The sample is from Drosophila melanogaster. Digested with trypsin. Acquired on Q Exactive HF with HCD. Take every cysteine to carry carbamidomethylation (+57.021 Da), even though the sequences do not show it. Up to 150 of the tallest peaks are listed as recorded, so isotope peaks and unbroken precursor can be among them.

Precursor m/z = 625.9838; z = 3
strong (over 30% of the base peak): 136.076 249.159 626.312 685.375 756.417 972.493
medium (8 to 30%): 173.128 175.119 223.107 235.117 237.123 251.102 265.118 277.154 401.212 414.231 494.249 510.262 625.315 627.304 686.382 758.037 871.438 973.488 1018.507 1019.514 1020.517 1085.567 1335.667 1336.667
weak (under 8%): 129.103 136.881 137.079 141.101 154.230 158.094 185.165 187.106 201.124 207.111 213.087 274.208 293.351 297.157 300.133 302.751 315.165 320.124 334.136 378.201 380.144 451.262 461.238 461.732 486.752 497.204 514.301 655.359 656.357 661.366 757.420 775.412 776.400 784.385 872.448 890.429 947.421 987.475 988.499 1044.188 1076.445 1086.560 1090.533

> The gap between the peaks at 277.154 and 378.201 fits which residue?
Difference 101.047, in line with threonine (T) (residue mass 101.048).

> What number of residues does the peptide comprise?
Its length is 15 residues.

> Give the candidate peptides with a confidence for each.
IYTYSYLTDAPHYLR
Estimated probability: 0.99

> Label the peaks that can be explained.
136.076 imm Y; 137.079 imm Y isotope; 158.094 y1-NH3; 175.119 y1; 223.107 int YS-CO; 235.117 int PH; 237.123 int YT-CO; 249.159 a2; 251.102 int YS; 265.118 int YT; 277.154 b2; 378.201 b3; 451.262 y3; 486.752 y8^2; 685.375 y5; 686.382 y5 isotope; 756.417 y6; 757.420 y6 isotope; 871.438 y7; 872.448 y7 isotope; 972.493 y8; 973.488 y8 isotope; 987.475 b8-H2O; 1085.567 y9; 1335.667 y11; 1336.667 y11 isotope

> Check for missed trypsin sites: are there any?
Missed cleavages: none.

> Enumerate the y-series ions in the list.
y1, y3, y5, y6, y7, y8, y9 and y11.

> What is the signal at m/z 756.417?
Assignment for m/z 756.417: y6, i.e. the last 6 residues (APHYLR), charge 1+.